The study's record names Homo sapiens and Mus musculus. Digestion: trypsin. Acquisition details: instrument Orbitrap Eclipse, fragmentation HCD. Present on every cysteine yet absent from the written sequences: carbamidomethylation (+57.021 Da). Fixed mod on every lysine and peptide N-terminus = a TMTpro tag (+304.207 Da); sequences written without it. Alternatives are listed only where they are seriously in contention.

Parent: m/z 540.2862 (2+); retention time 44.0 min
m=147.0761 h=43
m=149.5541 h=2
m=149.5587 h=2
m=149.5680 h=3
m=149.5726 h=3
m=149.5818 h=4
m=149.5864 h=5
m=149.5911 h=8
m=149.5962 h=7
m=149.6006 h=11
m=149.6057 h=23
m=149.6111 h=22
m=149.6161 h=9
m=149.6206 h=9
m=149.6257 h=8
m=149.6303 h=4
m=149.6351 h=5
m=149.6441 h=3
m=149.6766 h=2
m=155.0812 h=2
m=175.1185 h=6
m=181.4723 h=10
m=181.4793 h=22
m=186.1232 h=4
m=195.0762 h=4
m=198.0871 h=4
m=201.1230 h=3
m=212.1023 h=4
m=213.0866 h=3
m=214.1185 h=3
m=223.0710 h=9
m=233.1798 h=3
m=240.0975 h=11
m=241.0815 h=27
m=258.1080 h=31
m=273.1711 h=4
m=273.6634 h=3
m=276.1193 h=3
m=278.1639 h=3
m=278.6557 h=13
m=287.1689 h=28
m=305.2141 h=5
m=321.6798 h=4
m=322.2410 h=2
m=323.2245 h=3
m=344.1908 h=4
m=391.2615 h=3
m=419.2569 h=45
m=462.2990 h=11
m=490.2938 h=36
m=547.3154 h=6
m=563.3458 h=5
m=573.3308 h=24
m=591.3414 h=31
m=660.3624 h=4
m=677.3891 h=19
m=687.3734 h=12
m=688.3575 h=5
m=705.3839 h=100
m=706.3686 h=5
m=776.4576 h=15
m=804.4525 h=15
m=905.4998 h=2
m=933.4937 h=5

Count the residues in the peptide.
7 amino acid residues.

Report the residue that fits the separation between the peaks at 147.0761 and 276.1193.
Subtraction gives 129.0432, which matches the residue mass of glutamate (E) (129.0426).

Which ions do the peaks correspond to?
147.0761	y_1
276.1193	y_2
419.2569	b_1
490.2938	b_2
591.3414	b_3
705.3839	b_4
804.4525	b_5
933.4937	b_6
258.1080	y_2-H2O
573.3308	b_3-H2O
687.3734	b_4-H2O
688.3575	b_4-NH3
391.2615	a_1
462.2990	a_2
563.3458	a_3
677.3891	a_4
776.4576	a_5
905.4998	a_6
186.1232	int(NV-CO)
214.1185	int(NV)
305.2141	whole tag

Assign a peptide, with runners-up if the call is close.
NATNVEQ [98%]

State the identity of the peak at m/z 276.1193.
Ion y_2 is the peak at m/z 276.1193: the last 2 residues (EQ), charge 1+.

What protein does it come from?
Ras-related protein Rab-1A (RAB1A, P62820, Homo sapiens), residues 157 to 163; number of other genes with the same peptide: 4.